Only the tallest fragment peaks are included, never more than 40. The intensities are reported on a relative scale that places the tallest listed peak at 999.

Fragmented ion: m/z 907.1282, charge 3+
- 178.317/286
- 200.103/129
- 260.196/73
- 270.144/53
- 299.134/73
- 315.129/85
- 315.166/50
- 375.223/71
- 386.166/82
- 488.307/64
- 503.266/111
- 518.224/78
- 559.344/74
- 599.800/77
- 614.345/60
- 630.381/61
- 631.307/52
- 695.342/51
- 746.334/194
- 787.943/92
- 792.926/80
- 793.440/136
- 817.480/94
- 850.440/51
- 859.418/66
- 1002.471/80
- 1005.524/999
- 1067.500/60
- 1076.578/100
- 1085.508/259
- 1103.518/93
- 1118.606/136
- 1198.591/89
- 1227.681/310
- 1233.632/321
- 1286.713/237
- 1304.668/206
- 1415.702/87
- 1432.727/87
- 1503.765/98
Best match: VSTAGSAEEGLTIAQADLPDYAALDLK (50%) / VSTAGSAEEGLTIAQADIPDYAALDLK (50%)
Precursor neutral mass: 2718.363 Da
What each peak is for the leading candidate:
y9 1005.524
y11 1233.632
b12-H2O 1085.508
y12 1304.668
y7 793.440
y10 1118.606
int AQ 200.103
y9 2+ 503.266
y14 1503.765
b12 1103.518
b13-H2O 1198.591
y13 1432.727
b15 1415.702
int QAD 315.129
int AQAD 386.166
b11 1002.471
int PDYAA 518.224
y5 559.344
y2 260.196
y3 375.223
y4 488.307
y6 630.381
b3-H2O 270.144
int PDYAAL 631.307
y16-H2O 2+ 850.440

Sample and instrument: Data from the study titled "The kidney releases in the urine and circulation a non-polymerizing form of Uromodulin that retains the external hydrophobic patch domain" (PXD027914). Experimental condition: organism: Homo sapiens; method: Orbitrap Fusion Lumos, trypsin digest, EThcD. The digesting enzyme was trypsin. Fragmented using HCD.